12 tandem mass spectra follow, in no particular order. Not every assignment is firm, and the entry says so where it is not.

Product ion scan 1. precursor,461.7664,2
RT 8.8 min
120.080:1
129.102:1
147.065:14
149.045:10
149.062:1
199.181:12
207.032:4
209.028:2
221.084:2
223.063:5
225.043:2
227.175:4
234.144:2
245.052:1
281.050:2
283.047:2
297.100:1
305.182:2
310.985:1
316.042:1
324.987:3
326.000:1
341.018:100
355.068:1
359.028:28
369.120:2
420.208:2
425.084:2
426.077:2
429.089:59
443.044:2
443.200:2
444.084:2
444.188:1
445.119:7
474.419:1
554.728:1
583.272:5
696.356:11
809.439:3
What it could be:
#1 LIIYGSEK (85%)
#2 anything else (15%)
Chemical formula: C43H71N9O13; Precursor error: +1.2 ppm; Cleavages seen: 4 of 7; Organism: Drosophila melanogaster; Residues whose order the peaks leave open: G5-K8
Assigned peaks: 420.208 y4 | 583.272 y5 +Y | 696.356 y6 +I | 809.439 y7 +I | 227.175 b2 +LI | 129.102 y1-18 | 199.181 a2

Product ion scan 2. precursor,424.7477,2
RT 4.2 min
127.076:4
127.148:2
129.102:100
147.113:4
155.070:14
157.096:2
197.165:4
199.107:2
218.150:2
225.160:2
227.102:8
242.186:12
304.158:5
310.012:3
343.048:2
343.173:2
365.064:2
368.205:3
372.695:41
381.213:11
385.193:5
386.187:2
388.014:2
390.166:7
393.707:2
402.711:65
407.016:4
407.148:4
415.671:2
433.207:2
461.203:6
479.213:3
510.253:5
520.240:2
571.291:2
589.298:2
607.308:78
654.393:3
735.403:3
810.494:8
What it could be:
#1 LKPEYAK (99%)
Chemical formula: C40H65N9O11; Precursor error: +0.6 ppm; Cleavages seen: 6 of 6; Residues whose order the peaks leave open: none
Assigned peaks: 147.113 y1 +K | 218.150 y2 +A | 381.213 y3 +Y | 510.253 y4 +E | 607.308 y5 +P | 304.158 y5^2+ | 735.403 y6 +K | 368.205 y6^2+ | 242.186 b2 +LK | 129.102 y1-18 | 589.298 y5-18 | 225.160 b2-17 | 390.166 internal PEY | 461.203 internal PEYA

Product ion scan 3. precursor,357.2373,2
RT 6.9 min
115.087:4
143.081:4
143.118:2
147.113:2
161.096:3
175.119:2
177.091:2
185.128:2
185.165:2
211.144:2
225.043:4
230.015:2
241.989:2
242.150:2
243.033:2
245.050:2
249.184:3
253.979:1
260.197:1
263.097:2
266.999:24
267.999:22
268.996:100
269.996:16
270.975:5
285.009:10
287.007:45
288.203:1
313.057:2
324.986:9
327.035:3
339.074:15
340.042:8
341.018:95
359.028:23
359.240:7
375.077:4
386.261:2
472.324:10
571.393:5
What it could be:
#1 AAVIALR (75%)
#2 anything else (25%)
Assigned peaks: 175.119 y1 +R | 288.203 y2 +L | 359.240 y3 +A | 472.324 y4 +I | 571.393 y5 +V | 143.081 b2 +AA | 242.150 b3 +V | 115.087 a2

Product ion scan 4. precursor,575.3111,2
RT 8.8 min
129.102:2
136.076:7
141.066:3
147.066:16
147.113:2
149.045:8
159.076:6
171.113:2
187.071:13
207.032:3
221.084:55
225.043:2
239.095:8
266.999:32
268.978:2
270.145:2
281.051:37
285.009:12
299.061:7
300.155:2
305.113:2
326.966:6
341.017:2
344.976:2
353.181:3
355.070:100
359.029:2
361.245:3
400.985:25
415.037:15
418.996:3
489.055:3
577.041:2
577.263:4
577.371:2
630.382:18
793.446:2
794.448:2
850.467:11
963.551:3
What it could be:
#1 GEIGYP[+15.9949]GVTIK (70%)
#2 anything else (30%)
Assigned peaks: 147.113 y1 +K | 361.245 y3 +TI | 630.382 y6 +P[+15.9949]GV | 793.446 y7 +Y | 850.467 y8 +G | 963.551 y9 +I | 187.071 b2 +GE | 300.155 b3 +I | 129.102 y1-18 | 159.076 a2 | 136.076 immonium Y

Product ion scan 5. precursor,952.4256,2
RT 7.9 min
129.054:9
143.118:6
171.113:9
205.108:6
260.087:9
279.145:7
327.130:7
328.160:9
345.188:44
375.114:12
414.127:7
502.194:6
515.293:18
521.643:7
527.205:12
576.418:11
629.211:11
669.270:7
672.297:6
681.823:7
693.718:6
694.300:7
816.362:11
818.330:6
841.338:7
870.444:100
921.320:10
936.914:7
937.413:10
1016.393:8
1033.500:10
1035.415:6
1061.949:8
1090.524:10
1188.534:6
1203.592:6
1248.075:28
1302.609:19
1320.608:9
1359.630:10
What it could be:
#1 GLSGDDGPDGYP[+15.9949]GANGLP[+15.9949]GR (35%)
#2 anything else (65%)
Assigned peaks: 345.188 y3 +P[+15.9949]GR | 515.293 y5 +GL | 870.444 y9 | 1033.500 y10 +Y | 1090.524 y11 +G | 1302.609 y13 +PD | 1359.630 y14 +G | 171.113 b2 +GL | 328.160 y3-17 | 1188.534 y12-17 | 527.205 b6-18 | 1016.393 b11-18 | 143.118 a2 | 260.087 internal SGD | 327.130 internal GPDG | 375.114 internal SGDD

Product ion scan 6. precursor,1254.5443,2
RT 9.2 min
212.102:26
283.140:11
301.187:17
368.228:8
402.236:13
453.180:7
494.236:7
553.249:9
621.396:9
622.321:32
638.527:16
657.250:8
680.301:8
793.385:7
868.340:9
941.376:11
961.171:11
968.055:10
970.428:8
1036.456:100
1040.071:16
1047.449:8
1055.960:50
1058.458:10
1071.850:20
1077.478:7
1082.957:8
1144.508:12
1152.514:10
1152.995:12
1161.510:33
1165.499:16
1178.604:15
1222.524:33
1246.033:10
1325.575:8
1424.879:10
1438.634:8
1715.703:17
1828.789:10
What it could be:
#1 GEPNPGQIYDNTGEP[+15.9949]GEDGYTGPK (35%)
#2 anything else (65%)
Assigned peaks: 301.187 y3 +GPK | 402.236 y4 +T | 622.321 y6 +GY | 1036.456 y10 | 1165.499 y11 +E | 1222.524 y12 +G | 1715.703 y16 | 1828.789 y17 +I | 1055.960 y20^2+ +PGQ | 1161.510 y22^2+ +PN | 680.301 b7 | 793.385 b8 +I | 1047.449 y20-17^2+ | 1152.514 y22-18^2+ | 1152.995 y22-17^2+ | 1325.575 b13-18 | 1246.033 precursor-17^2+ | 212.102 internal PN | 283.140 internal PGQ | 494.236 internal PNPGQ

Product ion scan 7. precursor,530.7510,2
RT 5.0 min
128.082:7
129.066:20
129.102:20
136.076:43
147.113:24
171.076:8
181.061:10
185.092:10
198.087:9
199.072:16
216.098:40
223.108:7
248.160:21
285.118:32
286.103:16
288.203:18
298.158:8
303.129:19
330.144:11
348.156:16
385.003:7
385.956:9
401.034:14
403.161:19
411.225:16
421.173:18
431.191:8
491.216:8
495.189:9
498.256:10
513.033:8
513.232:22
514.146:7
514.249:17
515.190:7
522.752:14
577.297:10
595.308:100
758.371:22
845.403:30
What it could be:
#1 TNSYPSYTK (99%)
Chemical formula: C47H69N11O17; Precursor error: +0.1 ppm; Cleavages seen: 7 of 8; Organism: Drosophila melanogaster; Residues whose order the peaks leave open: T1-N2
Assigned peaks: 147.113 y1 +K | 248.160 y2 +T | 411.225 y3 +Y | 498.256 y4 +S | 595.308 y5 +P | 298.158 y5^2+ | 758.371 y6 +Y | 845.403 y7 +S | 216.098 b2 +TN | 303.129 b3 +S | 129.102 y1-18 | 577.297 y5-18 | 198.087 b2-18 | 199.072 b2-17 | 285.118 b3-18 | 286.103 b3-17 | 185.092 internal PS | 330.144 internal SYP-18 | 348.156 internal SYP | 136.076 immonium Y

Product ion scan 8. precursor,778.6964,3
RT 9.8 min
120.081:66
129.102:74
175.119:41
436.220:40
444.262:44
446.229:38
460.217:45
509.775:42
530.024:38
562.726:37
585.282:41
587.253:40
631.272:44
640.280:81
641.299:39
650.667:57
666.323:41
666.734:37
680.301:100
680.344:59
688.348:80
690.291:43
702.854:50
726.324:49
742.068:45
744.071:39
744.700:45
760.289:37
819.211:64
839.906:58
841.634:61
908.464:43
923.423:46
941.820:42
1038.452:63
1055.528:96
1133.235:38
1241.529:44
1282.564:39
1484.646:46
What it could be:
#1 GDRGPTGPIGFP[+15.9949]GADGSVGYP[+15.9949]GDR (40%)
#2 anything else (60%)
Assigned peaks: 175.119 y1 +R | 460.217 y4 +P[+15.9949]GD | 680.301 y6 +GY | 923.423 y9 +GSV | 1038.452 y10 +D | 640.280 y13^2+ +P[+15.9949]GA | 641.299 b7 | 908.464 b10 +PIG | 1055.528 b11 +F | 631.272 y13-18^2+ | 726.324 b16-17^2+ | 120.081 immonium F

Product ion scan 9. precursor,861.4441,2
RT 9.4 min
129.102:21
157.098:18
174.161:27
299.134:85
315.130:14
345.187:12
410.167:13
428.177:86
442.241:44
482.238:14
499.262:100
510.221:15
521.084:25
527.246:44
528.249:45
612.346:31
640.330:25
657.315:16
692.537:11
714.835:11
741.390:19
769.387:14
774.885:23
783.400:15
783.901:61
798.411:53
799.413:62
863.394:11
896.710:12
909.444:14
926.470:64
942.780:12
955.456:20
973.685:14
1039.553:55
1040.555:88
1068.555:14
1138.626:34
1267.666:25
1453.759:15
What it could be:
#1 GVP[+15.9949]GQEVIQGEIGPP[+15.9949]GR (70%)
#2 anything else (30%)
Assigned peaks: 345.187 y3 +P[+15.9949]GR | 442.241 y4 +P | 499.262 y5 +G | 612.346 y6 +I | 741.390 y7 +E | 798.411 y8 +G | 926.470 y9 +Q | 1039.553 y10 +I | 1138.626 y11 +V | 1267.666 y12 +E | 783.400 y15^2+ +P[+15.9949]GQ | 157.098 b2 +GV | 482.238 y5-17 | 909.444 y9-17 | 774.885 y15-17^2+ | 129.102 a2 | 299.134 internal P[+15.9949]GQ | 315.130 internal GQE | 428.177 internal P[+15.9949]GQE | 527.246 internal P[+15.9949]GQEV | 640.330 internal P[+15.9949]GQEVI

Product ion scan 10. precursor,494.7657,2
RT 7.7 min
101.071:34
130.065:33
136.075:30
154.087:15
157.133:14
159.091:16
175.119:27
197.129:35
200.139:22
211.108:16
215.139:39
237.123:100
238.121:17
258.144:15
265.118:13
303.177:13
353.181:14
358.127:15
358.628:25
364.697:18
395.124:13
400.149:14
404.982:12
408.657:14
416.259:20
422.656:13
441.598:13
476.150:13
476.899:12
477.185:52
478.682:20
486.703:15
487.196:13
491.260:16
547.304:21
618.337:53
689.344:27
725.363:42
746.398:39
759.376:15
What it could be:
#1 ELQAMLQR (99%)
Chemical formula: C41H73N13O13S; Precursor error: -0.3 ppm; Cleavages seen: 6 of 7; Residues whose order the peaks leave open: E1-L2
Assigned peaks: 175.119 y1 +R | 303.177 y2 +Q | 416.259 y3 +L | 547.304 y4 +M | 618.337 y5 +A | 746.398 y6 +Q | 353.181 b3-18 | 215.139 a2 | 101.071 immonium Q

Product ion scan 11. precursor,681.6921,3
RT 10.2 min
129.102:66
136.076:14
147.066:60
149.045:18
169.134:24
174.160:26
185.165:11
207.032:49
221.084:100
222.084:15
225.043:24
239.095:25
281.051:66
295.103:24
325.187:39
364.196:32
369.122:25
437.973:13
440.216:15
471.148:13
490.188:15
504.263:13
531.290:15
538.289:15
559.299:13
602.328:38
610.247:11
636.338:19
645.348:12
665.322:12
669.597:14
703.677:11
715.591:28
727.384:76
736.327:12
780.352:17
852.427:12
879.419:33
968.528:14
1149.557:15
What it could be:
#1 EIHVADDVPVQIPAQQQR (90%)
Chemical formula: C88H143N27O29; Precursor error: -0.0 ppm; Cleavages seen: 6 of 17; Residues whose order the peaks leave open: E1-D6, P9-V10, Q11-I12, P13-A14, Q15-R18
Assigned peaks: 559.299 y4 | 727.384 y6 +PA | 364.196 y6^2+ | 968.528 y8 +QI | 665.322 b6 | 780.352 b7 +D | 879.419 b8 +V | 440.216 b8^2+ | 325.187 internal PVQ

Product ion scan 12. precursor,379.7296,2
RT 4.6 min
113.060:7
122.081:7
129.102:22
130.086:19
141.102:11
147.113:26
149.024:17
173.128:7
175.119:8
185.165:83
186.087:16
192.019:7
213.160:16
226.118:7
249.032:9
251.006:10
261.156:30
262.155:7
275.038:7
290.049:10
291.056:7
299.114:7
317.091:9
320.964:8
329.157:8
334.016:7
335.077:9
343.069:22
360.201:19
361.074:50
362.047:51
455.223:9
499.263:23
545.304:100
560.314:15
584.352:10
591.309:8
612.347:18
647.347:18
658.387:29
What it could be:
#1 RGN[+0.9840]GLLK (40%)
#2 anything else (60%)
Assigned peaks: 147.113 y1 +K | 329.157 b3 +RGN[+0.9840] | 499.263 b5 +GL | 612.347 b6 +L | 129.102 y1-18 | 130.086 y1-17 | 584.352 a6

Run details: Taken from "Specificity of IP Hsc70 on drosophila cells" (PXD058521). Sample source (organism): Drosophila melanogaster. The study checks the specificity of a polyclonal anti-Hsc70-4 antibody in Drosophila S2 cells. Proteins were immunoprecipitated with anti-Hsc70-4 or a control IgG from S2naive cells, which do not take up dsRNA, and from S2Xpress cells, which were adapted to protein-free medium and do take it up. Co-precipitated proteins were identified by LC-MS/MS. Conditions of this sample: material: cells. Proteins were digested with trypsin. Measured on Q Exactive HF (HCD).